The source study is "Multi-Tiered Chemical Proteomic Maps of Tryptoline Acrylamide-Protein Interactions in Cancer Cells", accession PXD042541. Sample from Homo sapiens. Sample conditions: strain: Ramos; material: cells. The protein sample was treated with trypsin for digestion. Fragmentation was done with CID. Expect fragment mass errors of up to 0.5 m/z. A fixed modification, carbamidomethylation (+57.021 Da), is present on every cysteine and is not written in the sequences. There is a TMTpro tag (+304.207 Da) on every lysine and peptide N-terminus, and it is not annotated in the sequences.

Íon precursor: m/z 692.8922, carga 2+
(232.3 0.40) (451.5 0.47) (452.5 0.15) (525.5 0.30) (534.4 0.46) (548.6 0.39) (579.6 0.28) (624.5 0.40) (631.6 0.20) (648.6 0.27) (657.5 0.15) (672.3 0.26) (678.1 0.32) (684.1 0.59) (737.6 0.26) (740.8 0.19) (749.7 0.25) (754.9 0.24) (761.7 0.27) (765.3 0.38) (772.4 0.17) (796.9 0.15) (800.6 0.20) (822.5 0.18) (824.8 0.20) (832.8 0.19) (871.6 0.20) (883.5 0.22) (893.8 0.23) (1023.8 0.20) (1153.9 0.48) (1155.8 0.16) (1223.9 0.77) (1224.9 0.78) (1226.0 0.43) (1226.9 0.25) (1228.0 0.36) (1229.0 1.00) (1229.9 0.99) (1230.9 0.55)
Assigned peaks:
232.3: y2
525.5: b2
624.5: b3
631.6: y6-NH3
648.6: y6
684.1: parent-H2O²⁺
737.6: b4
761.7: y7
824.8: b5
893.8: b6-H2O
1023.8: y9
1153.9: b8
Peptide call: GYVLSSIEGR
ID confidence: secure, 99%
Modified residues: only the fixed ones; Formula: C55[13C]7H102N14[15N]2O19; Explained intensity: 27%; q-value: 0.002; From protein: Mitotic checkpoint protein BUB3 (BUB3, O43684); Precursor neutral mass: 1383.770 Da; Peptide ends: one end was not made by the enzyme; Order taken from the database: S6-E8, G9-R10